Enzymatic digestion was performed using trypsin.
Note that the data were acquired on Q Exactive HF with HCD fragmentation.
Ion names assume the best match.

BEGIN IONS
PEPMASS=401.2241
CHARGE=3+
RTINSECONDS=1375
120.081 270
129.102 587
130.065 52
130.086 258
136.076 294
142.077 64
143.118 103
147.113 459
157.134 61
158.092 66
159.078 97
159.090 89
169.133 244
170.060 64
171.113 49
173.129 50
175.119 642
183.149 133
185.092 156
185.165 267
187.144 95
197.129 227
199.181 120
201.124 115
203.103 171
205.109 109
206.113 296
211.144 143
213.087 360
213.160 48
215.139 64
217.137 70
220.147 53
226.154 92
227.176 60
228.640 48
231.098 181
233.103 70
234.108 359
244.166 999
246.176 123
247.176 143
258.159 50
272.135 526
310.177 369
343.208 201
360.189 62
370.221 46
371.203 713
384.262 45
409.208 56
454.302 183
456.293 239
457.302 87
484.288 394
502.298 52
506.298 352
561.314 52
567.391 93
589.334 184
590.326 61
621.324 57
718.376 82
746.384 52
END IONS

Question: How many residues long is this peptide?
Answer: It contains 10 residues.

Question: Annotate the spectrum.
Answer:
* 129.102 = y1-H2O
* 130.086 = y1-NH3
* 136.076 = imm Y
* 147.113 = y1
* 272.135 = b2
* 310.177 = y2
* 343.208 = a3
* 360.189 = internal-PVY
* 371.203 = b3
* 409.208 = internal-PDPV
* 456.293 = a4
* 484.288 = b4
* 506.298 = y4
* 621.324 = y5
* 718.376 = y6

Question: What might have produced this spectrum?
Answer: RDVLPDPVYK [0.99]

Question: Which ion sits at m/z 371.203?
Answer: Identity of m/z 371.203: b3 - the first 3 residues (RDV), charge 1+.